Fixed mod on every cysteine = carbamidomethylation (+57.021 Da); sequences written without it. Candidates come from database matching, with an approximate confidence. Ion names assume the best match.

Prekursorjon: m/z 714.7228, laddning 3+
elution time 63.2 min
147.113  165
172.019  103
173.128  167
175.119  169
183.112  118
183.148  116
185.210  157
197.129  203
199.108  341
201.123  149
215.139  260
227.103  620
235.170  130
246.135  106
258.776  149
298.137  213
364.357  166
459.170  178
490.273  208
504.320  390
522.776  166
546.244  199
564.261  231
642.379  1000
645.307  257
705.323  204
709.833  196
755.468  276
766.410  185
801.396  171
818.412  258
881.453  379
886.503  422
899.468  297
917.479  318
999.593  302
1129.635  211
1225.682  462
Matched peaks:
147.113 → y1
642.379 → y6
705.323 → b6
755.468 → y7
818.412 → b7
886.503 → y8
899.468 → b8-H2O
917.479 → b8
999.593 → y9
1225.682 → y11
Proposed sequence: QEKGFDIVPEIMIPLVGEK
Probability correct: 0.90
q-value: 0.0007
Species: Anaerostipes caccae
Residues whose order the peaks leave open: Q1-D6, P9-E10, P14-E18

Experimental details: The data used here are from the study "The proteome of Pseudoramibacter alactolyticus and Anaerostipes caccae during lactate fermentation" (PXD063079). The study covers Anaerostipes caccae and Pseudoramibacter alactolyticus. Sample conditions: material: cells; time: mid-exponential phase. Digestion of the proteins employed trypsin. The measurements used Q Exactive as the mass spectrometer and HCD for fragmentation.